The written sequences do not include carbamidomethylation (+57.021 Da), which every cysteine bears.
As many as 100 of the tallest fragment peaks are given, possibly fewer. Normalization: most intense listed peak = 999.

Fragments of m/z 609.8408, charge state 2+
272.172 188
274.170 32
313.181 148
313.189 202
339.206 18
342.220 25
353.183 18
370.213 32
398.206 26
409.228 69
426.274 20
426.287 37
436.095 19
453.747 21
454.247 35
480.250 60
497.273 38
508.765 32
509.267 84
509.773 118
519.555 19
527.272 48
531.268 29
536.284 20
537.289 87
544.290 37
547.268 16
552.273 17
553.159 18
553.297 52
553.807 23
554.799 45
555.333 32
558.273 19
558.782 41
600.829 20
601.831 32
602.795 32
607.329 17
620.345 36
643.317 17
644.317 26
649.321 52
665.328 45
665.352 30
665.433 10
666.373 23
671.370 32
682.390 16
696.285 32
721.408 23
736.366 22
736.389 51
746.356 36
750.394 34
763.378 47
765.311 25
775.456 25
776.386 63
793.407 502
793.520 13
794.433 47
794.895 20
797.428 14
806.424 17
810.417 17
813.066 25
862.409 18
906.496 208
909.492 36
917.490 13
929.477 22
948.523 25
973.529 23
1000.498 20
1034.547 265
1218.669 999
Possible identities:
1. LAQIGAQQHPR - 0.99
Theoretical neutral mass: 1217.6629 Da | Mass error: +3.4 ppm | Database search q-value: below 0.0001 | Source protein: Hypothetical peptidase (BruAb1_1746, Q57BC0) | Position in protein: 56-66 | Observed mass: 1217.667 Da
Ion assignments:
272.172 y2
313.189 b3
409.228 y3
426.274 b4
453.747 y8++
509.267 y9-NH3++
537.289 y4
553.297 y10++
600.829 precursor-H2O++
665.352 y5
682.390 b7
736.389 y6
776.386 y7-NH3
793.407 y7
906.496 y8
929.477 b9-H2O
1034.547 y9
1218.669 precursor

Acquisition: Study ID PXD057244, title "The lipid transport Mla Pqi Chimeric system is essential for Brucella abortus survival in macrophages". The specimen is from Brucella abortus. Cells lysed with DDM buffer and sonicated; avidin blocking; MpcA-StrepTag affinity purification on MagStrep XT beads; FASP tryptic digestion; LC-MS/MS on a timsTOF Pro. Conditions of this sample: material: cell lysate; extract: Strep-tag affinity pull-down of MpcA (MagStrep XT beads). Digestion was done with trypsin. Mass spectrometer: timsTOF Pro.